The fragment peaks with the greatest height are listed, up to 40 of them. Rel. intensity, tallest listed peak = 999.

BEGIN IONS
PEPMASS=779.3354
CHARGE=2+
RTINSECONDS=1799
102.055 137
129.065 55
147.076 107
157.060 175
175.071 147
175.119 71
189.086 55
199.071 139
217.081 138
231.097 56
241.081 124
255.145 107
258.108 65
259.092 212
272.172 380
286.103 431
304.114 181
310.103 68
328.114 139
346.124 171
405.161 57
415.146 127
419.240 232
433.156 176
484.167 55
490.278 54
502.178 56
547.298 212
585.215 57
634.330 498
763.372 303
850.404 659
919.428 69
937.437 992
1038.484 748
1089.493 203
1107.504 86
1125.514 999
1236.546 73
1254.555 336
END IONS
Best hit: SSEESTSSESGAFPR
Confidence: 99%
Modified residues: none
Explained intensity: 95%
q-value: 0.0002
Neutral mass: 1556.656 Da
Ions assigned:
102.055 → E immonium
129.065 → internal GA
147.076 → a2
157.060 → b2-H2O
175.071 → b2
175.119 → y1
189.086 → internal ST
199.071 → internal SE-H2O
217.081 → internal SE
231.097 → internal EE-CO
241.081 → internal EE-H2O
255.145 → y2-NH3
259.092 → internal EE
272.172 → y2
286.103 → b3-H2O
304.114 → b3
328.114 → internal SEE-H2O
346.124 → internal SEE
405.161 → a4
415.146 → b4-H2O
419.240 → y3
433.156 → b4
490.278 → y4
502.178 → b5-H2O
547.298 → y5
634.330 → y6
763.372 → y7
850.404 → y8
919.428 → y9-H2O
937.437 → y9
1038.484 → y10
1107.504 → y11-H2O
1125.514 → y11
1236.546 → y12-H2O
1254.555 → y12

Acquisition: The sample was prepared from Arabidopsis thaliana. Protein cleavage by trypsin. Precursors were fragmented using HCD; instrument: Orbitrap Fusion.